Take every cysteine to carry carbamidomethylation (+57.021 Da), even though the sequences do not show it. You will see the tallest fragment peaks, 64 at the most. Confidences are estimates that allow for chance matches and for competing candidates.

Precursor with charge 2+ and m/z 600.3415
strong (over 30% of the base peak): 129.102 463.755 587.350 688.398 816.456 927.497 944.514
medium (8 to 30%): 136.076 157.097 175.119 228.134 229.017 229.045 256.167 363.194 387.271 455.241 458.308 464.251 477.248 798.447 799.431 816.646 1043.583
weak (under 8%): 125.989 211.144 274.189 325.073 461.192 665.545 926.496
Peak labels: {"175.119": "y1+ +R", "274.189": "y2+ +V", "387.271": "y3+ +L", "458.308": "y4+ +A", "587.350": "y5+ +E", "688.398": "y6+ +T", "816.456": "y7+ +Q", "944.514": "y8+ +Q", "1043.583": "y9+ +V", "157.097": "b2+ +GV", "256.167": "b3+ +V", "926.496": "b9+", "798.447": "y7-H2O+", "799.431": "y7-NH3+", "927.497": "y8-NH3+", "463.755": "y8-H2O++", "464.251": "y8-NH3++", "129.102": "a2+", "228.134": "int. VQ"}
Suggested sequence: GVVQQTEALVR
Match probability: 0.99
Molecular formula: C51H90N16O17; Calculated monoisotopic mass: 1198.6670 Da; Intensity explained: 84%; Bond coverage: 9 of 10; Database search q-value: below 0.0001; From protein: E3 ubiquitin-protein ligase HECW1 (HECW1, Q76N89); Position in protein: 1451-1461; Organism: Homo sapiens; Neutral mass: 1198.668 Da

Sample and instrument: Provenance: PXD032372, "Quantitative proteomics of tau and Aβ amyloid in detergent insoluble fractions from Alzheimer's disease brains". Taxon: Homo sapiens. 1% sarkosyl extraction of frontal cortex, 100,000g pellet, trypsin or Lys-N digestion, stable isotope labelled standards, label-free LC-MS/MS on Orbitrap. The sample: material: frontal cortex; clinical group: Alzheimer's disease. Cleavage enzyme: trypsin. Instrument used: Orbitrap Eclipse. Fragmentation used: HCD.